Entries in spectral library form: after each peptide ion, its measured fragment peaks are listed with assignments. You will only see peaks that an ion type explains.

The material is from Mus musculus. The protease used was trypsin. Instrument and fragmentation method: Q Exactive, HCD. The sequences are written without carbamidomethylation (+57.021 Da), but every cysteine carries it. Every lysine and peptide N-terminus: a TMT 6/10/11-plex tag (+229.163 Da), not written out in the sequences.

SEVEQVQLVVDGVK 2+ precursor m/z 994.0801
<pre>
1) 230.170: 100 (tag ion)
2) 317.202: 5 (b1)
3) 376.276: 58 (y1)
4) 418.250: 5 (a2)
5) 446.245: 21 (b2)
6) 475.345: 2 (y2)
7) 517.319: 4 (a3)
8) 532.366: 39 (y3)
9) 545.313: 8 (b3)
10) 646.361: 2 (a4)
11) 647.397: 6 (y4)
12) 674.355: 12 (b4)
13) 746.460: 5 (y5)
14) 802.415: 14 (b5)
15) 845.531: 1 (y6)
16) 901.482: 10 (b6)
17) 1029.543: 6 (b7)
18) 1142.623: 4 (b8)
19) 1340.758: 1 (b10)
</pre>
How sure: 99%

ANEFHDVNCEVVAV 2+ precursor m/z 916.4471
<pre>
1) 110.072: 78 (imm. H)
2) 120.081: 13 (imm. F)
3) 133.043: 9 (imm. C(cam))
4) 171.113: 11 (y2-H2O)
5) 189.123: 9 (y2)
6) 230.170: 81 (tag ion)
7) 273.213: 4 (a1)
8) 301.208: 17 (b1)
9) 389.148: 14 (int(CEV))
10) 400.162: 5 (int(FHD))
11) 404.123: 18 (int(NCE))
12) 415.250: 27 (b2)
13) 503.191: 5 (int(VNCE))
14) 516.297: 30 (y5)
15) 521.763: 55 (b7++)
16) 544.293: 87 (b3)
17) 569.775: 18 (b8-H2O++)
18) 570.274: 18 (b8-NH3++)
19) 578.783: 93 (b8++)
20) 636.290: 4 (y11-NH3++)
21) 636.795: 5 (y11-NH3++ isotope)
22) 644.802: 10 (y11++)
23) 650.289: 4 (b9-NH3++)
24) 650.791: 4 (b9-NH3++ isotope)
25) 658.796: 32 (b9++)
26) 663.368: 19 (a4)
27) 691.361: 100 (b4)
28) 709.322: 15 (y12++)
29) 709.825: 17 (y12++ isotope)
30) 714.807: 13 (b10-NH3++)
31) 723.319: 31 (b10++)
32) 723.823: 36 (b10++ isotope)
33) 772.850: 4 (b11++)
34) 773.353: 10 (y7-NH3)
35) 800.426: 12 (a5)
36) 828.419: 23 (b5)
37) 943.447: 63 (b6)
38) 1042.520: 22 (b7)
</pre>
How sure: 99%

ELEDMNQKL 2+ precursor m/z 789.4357
<pre>
1) 104.053: 2 (imm. M)
2) 230.170: 100 (tag ion)
3) 331.218: 27 (a1)
4) 359.213: 46 (b1)
5) 444.302: 10 (a2)
6) 472.297: 16 (b2)
7) 486.324: 2 (int(QK))
8) 489.360: 15 (y2)
9) 573.344: 8 (a3)
10) 599.406: 2 (y3-H2O)
11) 600.392: 5 (y3-NH3)
12) 601.339: 16 (b3)
13) 617.418: 6 (y3)
14) 698.355: 2 (b4-H2O)
15) 714.435: 3 (y4-NH3)
16) 715.368: 2 (b8-NH3++)
17) 716.366: 44 (b4)
18) 723.884: 4 (b8++)
19) 724.384: 4 (b8++ isotope)
20) 731.406: 1 (int(MNQK))
21) 731.462: 6 (y4)
22) 780.431: 2 (p-H2O++)
23) 780.923: 3 (p-NH3++)
24) 819.407: 1 (a5)
25) 847.406: 6 (b5)
26) 862.501: 18 (y5)
27) 933.456: 2 (a6)
28) 961.448: 8 (b6)
29) 977.530: 8 (y6)
30) 1088.558: 2 (y7-H2O)
31) 1089.506: 5 (b7)
32) 1219.661: 5 (y8)
</pre>
How sure: 99%